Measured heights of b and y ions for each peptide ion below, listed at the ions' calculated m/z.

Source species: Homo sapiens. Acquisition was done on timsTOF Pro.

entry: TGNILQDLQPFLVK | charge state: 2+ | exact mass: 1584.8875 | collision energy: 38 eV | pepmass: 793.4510
mass:273.119, h:790, id:b3
mass:386.203, h:504, id:b4
mass:499.287, h:395, id:b5
mass:506.334, h:420, id:y4
mass:603.386, h:1000, id:y5
mass:627.346, h:1000, id:b6
mass:742.373, h:563, id:b7
mass:844.529, h:664, id:y7
mass:959.556, h:395, id:y8
mass:983.516, h:403, id:b9
mass:1087.615, h:546, id:y9
mass:1200.699, h:412, id:y10
mass:1340.721, h:269, id:b12
//

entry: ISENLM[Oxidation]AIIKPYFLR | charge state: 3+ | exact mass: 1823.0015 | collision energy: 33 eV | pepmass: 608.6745
mass:201.123, h:104, id:b2
mass:412.245, h:169, id:y6²⁺
mass:435.271, h:135, id:y3
mass:444.209, h:284, id:b4
mass:525.329, h:102, id:y8²⁺
mass:557.293, h:80, id:b5
mass:560.847, h:108, id:y9²⁺
mass:598.335, h:20, id:y4
mass:634.365, h:208, id:y10²⁺
mass:690.907, h:160, id:y11²⁺
mass:695.376, h:1000, id:b12²⁺
mass:695.388, h:746, id:y5
mass:704.328, h:108, id:b6
mass:747.929, h:258, id:y12²⁺
mass:775.365, h:80, id:b7
mass:812.450, h:288, id:y13²⁺
mass:823.482, h:184, id:y6
mass:825.452, h:83, id:b14²⁺
mass:855.966, h:460, id:y14²⁺
mass:888.450, h:20, id:b8
mass:936.567, h:436, id:y7
mass:1049.651, h:128, id:y8
mass:1120.688, h:147, id:y9
mass:1267.723, h:121, id:y10
//

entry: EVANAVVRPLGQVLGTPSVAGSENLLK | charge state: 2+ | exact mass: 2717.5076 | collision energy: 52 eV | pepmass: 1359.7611
mass:485.235, h:196, id:b5
mass:616.366, h:824, id:y5
mass:760.420, h:765, id:y7
mass:831.457, h:1000, id:y8
mass:839.473, h:980, id:b8
mass:1446.843, h:882, id:b14
//

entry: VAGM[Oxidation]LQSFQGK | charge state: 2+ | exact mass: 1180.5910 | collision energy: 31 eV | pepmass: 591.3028
mass:228.134, h:219, id:b3
mass:332.193, h:214, id:y3
mass:375.170, h:214, id:b4
mass:479.261, h:335, id:y4
mass:488.254, h:296, id:b5
mass:566.293, h:952, id:y5
mass:616.312, h:238, id:b6
mass:694.352, h:568, id:y6
mass:703.344, h:315, id:b7
mass:807.436, h:1000, id:y7
mass:954.471, h:510, id:y8
mass:1011.493, h:209, id:y9
mass:1082.530, h:146, id:y10
//